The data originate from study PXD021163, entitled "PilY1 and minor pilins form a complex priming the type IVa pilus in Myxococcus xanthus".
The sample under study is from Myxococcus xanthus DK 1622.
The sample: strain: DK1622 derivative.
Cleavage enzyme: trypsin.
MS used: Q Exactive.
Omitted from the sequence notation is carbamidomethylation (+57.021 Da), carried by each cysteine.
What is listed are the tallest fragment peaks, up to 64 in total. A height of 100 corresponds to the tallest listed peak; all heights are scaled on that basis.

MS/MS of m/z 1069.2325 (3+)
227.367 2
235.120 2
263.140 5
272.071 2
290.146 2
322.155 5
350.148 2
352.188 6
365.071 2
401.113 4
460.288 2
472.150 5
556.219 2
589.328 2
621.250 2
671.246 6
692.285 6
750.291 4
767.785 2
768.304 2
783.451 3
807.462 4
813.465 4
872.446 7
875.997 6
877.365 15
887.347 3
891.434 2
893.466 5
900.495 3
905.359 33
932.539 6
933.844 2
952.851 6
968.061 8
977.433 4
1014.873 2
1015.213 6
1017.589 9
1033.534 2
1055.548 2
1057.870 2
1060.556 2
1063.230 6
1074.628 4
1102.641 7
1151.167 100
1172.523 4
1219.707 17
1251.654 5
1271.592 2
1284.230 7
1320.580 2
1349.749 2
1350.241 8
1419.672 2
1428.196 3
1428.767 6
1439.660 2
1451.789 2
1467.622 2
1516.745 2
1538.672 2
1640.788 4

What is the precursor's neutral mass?
The neutral mass is 3204.676 Da, from (m/z − 1.00728) × 3.

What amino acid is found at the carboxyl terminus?
R (arginine).

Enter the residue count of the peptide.
Number of residues: 29.

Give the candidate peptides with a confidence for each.
YWGTMEHPGLVALGQPLTLIRPGEETLAR (99%)

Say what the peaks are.
y4	460.29
y5	589.33
y8	872.45
y14++	783.45
y16++	876.00
y17++	932.54
y18++	968.06
y19++	1017.59
y21++	1102.64
y22++	1151.17
y23++	1219.71
y24++	1284.23
y25++	1349.75
y26+++	933.84
y27++	1428.77
y27+++	952.85
y28+++	1014.87
b2	350.15
b6	768.30
b7	905.36
b10	1172.52
b11	1271.59
b15	1640.79
b5-H2O	621.25
b6-H2O	750.29
b7-H2O	887.35
a2	322.16
a7	877.37
precursor-H2O+++	1063.23
internal HP	235.12
y28+++ iso1	1015.21